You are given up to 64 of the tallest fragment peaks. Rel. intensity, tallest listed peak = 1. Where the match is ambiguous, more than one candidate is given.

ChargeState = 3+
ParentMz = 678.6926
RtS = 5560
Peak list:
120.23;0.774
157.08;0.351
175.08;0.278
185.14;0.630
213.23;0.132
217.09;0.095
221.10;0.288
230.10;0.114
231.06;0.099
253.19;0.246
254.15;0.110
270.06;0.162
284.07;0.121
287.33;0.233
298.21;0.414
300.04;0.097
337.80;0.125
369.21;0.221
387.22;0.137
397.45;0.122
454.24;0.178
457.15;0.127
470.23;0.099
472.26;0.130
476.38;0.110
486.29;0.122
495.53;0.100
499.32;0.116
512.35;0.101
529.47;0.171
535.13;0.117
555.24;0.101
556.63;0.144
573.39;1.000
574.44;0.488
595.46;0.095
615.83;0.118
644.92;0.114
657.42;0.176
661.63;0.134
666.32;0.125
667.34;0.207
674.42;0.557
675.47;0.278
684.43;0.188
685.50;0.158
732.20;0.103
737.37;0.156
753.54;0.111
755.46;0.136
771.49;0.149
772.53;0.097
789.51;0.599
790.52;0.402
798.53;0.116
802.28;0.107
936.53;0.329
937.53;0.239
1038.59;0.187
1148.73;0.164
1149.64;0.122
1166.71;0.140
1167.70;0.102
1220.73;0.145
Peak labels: imm F 120.23 | a2 or y1-H2O 157.08 | y1 175.08 | b2 185.14 | y5++ 287.33 | b3 298.21 | y6++ 337.80 | y3-H2O 387.22 | b4 397.45 | b5 454.24 | y4 476.38 | b10++ 499.32 | y5 573.39 | y5 13C 574.44 | y6-NH3 657.42 | y6 674.42 | y6 13C 675.47 | b7 684.43 | y7 789.51 | y8 936.53 | y8 13C 937.53 | y10 1166.71 | y10 13C 1167.70
Peptide call: LAIVGETLAETFDTPAMVR (confident)
Modified residues: none
Elemental formula: C90H148N22O29S
Monoisotopic mass: 2033.0503 Da
Explained intensity: 56%
Bond coverage: 13 of 18
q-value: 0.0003
Source protein: Toluene tolerance protein (BK022_15505, A0A1S1P7T9)
Taxon: Methylorubrum extorquens
Measured neutral mass: 2033.056 Da
Order not shown by the fragments: L1-A2, E6-T7, L8-A9, A16-V18

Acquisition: The sample analysed here came from Methylorubrum extorquens PA1. Conditions of this sample: strain: PA1; material: bacterial cells. Digestion was done with trypsin. The instrument in this experiment was Orbitrap Fusion; ions were fragmented by HCD. Fragments were measured at unit resolution, so match them within 0.5 m/z.